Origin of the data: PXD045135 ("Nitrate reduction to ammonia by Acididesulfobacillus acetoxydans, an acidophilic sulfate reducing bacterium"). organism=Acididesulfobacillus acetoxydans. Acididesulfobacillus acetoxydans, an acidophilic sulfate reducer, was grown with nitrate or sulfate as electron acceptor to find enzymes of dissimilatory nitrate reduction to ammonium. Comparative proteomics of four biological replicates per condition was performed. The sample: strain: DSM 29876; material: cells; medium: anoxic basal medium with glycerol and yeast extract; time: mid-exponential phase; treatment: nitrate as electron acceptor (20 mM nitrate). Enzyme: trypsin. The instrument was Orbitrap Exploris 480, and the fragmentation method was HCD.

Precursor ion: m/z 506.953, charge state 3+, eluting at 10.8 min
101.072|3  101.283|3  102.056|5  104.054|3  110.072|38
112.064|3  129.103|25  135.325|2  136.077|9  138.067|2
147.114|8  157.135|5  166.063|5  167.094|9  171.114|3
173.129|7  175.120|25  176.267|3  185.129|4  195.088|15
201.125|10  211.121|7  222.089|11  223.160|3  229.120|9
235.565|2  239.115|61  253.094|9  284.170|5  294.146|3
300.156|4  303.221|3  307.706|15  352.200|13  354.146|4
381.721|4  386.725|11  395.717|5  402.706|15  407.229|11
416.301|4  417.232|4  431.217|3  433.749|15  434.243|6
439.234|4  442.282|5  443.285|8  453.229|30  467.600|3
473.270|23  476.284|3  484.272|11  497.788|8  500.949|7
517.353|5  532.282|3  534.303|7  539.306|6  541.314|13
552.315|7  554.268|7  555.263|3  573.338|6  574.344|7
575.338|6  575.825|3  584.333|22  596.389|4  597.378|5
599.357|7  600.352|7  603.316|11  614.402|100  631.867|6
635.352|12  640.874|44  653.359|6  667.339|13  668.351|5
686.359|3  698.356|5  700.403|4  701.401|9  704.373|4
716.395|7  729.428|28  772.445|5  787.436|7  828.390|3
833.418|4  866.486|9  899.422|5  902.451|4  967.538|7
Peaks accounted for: 614.402 y6 | 307.706 y6(2+) | 729.428 y7 +D | 866.486 y8 +H | 433.749 y8(2+) | 967.538 y9 +T | 484.272 y9(2+) | 584.333 y11(2+) +SL | 640.874 y12(2+) +L | 473.270 y13(3+) +H | 239.115 b2 +TH | 352.200 b3 +L | 439.234 b4 +S | 552.315 b5 +L | 653.359 b6 +T | 395.717 b7(2+) +H | 453.229 b8(2+) +D | 596.389 y6-H2O | 575.825 y11-NH3(2+) | 631.867 y12-H2O(2+) | 700.403 y13-H2O(2+) | 534.303 b5-H2O | 635.352 b6-H2O | 211.121 a2 | 500.949 precursor-H2O(3+) | 354.146 THD internal | 110.072 Imm-H
Hits:
- THLSLTHDPTLKGV (99%)
Modifications: none
Formula: C67H111N19O21
Share of listed intensity explained: 53%
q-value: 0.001
Species: Acididesulfobacillus acetoxydans
Order taken from the database: P9-V14